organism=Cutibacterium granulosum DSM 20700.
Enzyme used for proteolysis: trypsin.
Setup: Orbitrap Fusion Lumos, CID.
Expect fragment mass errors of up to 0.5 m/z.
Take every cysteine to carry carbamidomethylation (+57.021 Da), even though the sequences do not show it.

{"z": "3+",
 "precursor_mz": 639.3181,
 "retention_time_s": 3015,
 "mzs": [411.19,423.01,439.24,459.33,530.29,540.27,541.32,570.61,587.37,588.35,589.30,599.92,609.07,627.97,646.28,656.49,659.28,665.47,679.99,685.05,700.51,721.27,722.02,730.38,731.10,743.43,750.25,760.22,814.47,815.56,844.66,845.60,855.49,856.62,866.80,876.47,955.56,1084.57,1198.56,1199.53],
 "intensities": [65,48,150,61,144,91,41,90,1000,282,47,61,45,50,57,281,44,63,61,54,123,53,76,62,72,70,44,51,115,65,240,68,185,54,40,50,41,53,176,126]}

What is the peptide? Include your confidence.
EVDLTDHYENLGAQLAK - 99%

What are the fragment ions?
587.37  y6
588.35  y6 isotope
656.49  b11-H2O++
844.66  y15++
1198.56  b10-H2O
439.24  b4-H2O
530.29  y5 or a5
1199.53  b10-H2O isotope
700.51  y7
814.47  y8
540.27  b5-H2O
815.56  y8 isotope
665.47  b11++
730.38  y13++
679.99  y12++
459.33  y4
1084.57  b9-H2O
876.47  b16-H2O++
541.32  b5-H2O isotope

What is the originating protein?
60 kDa chaperonin (H641_06158, U1FB68), residues 59 to 75; it is shared, with other genes numbering 1.

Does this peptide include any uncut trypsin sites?
No, none.

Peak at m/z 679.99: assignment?
m/z 679.99 is labelled y12++, which refers to the last 12 residues (DHYENLGAQLAK), charge 2+.

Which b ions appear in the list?
b11.